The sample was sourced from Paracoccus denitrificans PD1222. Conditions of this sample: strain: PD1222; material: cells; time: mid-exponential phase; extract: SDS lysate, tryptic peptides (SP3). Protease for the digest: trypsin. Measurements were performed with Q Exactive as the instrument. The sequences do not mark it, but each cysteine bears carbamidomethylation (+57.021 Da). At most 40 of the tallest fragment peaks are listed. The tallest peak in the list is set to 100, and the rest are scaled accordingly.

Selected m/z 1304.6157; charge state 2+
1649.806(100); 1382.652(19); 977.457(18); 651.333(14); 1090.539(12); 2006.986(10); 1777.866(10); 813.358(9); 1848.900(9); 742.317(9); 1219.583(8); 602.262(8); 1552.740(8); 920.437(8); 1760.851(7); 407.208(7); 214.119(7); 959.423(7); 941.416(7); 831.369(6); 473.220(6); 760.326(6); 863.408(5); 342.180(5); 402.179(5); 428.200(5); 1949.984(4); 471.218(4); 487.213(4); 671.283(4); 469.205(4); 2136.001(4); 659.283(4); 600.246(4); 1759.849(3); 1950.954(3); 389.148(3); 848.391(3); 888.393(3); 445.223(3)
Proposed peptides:
#1 AAAMGAEGTAQPGIYELGGPDMLTMR (99%)
Elemental formula: C110H178N30O37S3; Monoisotopic mass: 2607.2131 Da; Intensity explained: 88%; Bonds covered: 17 of 25; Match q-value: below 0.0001; Taxon: Paracoccus denitrificans; Neutral mass: 2607.217 Da; Residues whose order the peaks leave open: M4-G5, G13-I14, P20-D21, M22-L23, T24-R26
Ions assigned: {"407.208": "y(3)", "651.333": "y(5)", "863.408": "y(7)", "920.437": "y(8)", "977.457": "y(9)", "1090.539": "y(10)", "1219.583": "y(11)", "1382.652": "y(12)", "1552.740": "y(14)", "1649.806": "y(15)", "1777.866": "y(16)", "1848.900": "y(17)", "2006.986": "y(19)", "2136.001": "y(20)", "214.119": "b(3)", "402.179": "b(5)", "473.220": "b(6)", "602.262": "b(7)", "659.283": "b(8)", "760.326": "b(9)", "831.369": "b(10)", "959.423": "b(11)", "1759.849": "y(16)-H2O", "1760.851": "y(16)-NH3", "742.317": "b(9)-H2O", "813.358": "b(10)-H2O", "941.416": "b(11)-H2O", "445.223": "a(6)", "389.148": "internal-MGAE"}